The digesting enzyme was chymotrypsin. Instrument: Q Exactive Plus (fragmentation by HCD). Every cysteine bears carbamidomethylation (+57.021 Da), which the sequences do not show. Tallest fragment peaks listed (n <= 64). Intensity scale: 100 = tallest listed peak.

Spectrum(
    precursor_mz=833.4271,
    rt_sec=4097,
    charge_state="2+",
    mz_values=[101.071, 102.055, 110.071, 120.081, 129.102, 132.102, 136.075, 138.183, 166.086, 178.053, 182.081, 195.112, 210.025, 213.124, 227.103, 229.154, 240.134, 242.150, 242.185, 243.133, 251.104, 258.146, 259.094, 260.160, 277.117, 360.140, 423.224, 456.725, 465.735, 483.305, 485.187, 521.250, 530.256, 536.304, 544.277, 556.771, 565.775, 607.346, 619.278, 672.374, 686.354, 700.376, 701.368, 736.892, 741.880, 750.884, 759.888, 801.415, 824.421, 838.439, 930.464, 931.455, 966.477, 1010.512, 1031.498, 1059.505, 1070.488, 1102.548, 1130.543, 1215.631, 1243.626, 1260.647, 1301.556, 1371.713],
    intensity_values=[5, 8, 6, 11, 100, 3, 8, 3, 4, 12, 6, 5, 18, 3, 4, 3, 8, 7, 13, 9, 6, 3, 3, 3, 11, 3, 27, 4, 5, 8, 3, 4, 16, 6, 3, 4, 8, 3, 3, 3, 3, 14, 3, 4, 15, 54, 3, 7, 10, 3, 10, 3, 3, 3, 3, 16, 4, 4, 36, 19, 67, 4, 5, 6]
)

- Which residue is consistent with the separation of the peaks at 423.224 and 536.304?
  The spacing of 113.080 matches leucine or isoleucine (L/I), whose residue mass is 113.084.

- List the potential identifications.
  1) ARNTTGVTEEALKEF (very high, 99%)

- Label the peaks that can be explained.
  102.06 = imm. E, 120.08 = imm. F, 166.09 = y(1), 240.13 = int KE-H2O, 242.19 = int LK, 258.15 = int KE, 259.09 = int EE, 277.12 = y(2)-H2O, 360.14 = int TEE, 423.22 = y(3), 456.73 = b(9)-H2O++, 465.74 = b(9)++, 521.25 = b(10)-H2O++, 530.26 = b(10)++, 536.30 = y(4), 556.77 = b(11)-H2O++, 565.78 = b(11)++, 607.35 = y(5), 672.37 = a(7), 700.38 = b(7), 741.88 = b(14)-H2O++, 750.88 = b(14)++, 801.42 = b(8), 824.42 = precursor-H2O++, 930.46 = b(9), 966.48 = y(8), 1059.51 = b(10), 1102.55 = a(11), 1130.54 = b(11), 1215.63 = a(12), 1243.63 = b(12), 1371.71 = b(13)

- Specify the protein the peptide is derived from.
  Spectrin alpha chain, non-erythrocytic 1 (SPTAN1, Q13813), residues 2314 to 2328.